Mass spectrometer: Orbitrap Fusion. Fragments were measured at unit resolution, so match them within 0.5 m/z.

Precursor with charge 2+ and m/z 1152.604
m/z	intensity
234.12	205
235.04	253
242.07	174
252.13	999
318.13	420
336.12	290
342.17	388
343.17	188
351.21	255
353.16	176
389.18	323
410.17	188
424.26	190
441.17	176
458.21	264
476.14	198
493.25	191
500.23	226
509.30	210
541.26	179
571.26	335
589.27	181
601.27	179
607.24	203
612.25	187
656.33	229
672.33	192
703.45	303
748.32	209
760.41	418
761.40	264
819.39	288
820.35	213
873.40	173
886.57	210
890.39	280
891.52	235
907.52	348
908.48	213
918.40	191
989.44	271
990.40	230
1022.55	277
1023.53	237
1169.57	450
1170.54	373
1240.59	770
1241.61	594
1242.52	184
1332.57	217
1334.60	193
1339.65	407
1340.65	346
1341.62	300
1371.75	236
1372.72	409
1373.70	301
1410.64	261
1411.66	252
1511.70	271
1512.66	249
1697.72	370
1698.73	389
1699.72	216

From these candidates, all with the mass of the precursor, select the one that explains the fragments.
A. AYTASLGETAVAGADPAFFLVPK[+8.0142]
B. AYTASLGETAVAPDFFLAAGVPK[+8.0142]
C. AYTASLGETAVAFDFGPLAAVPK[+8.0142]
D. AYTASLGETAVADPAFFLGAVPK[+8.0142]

Result: C, AYTASLGETAVAFDFGPLAAVPK[+8.0142].

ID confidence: 99%
Fragment matches: y2-H2O (234.12), b2 (235.04), y2 (252.13), b3-H2O (318.13), b3 (336.12), y3 (351.21), b4-H2O (389.18), b5-H2O (476.14), y5 (493.25), b6-H2O or y6-NH3 (589.27), b6 (607.24), y7 (703.45), y8 (760.41), y8 M+1 (761.40), y9-NH3 (890.39), y9 (907.52), y9 M+1 (908.48), y10 (1022.55), y11 (1169.57), y11 M+1 (1170.54), y12 (1240.59), y12 M+1 (1241.61), y13 (1339.65), y13 M+1 (1340.65), y14 (1410.64), y14 M+1 (1411.66), y15 (1511.70), y15 M+1 (1512.66), y17 (1697.72)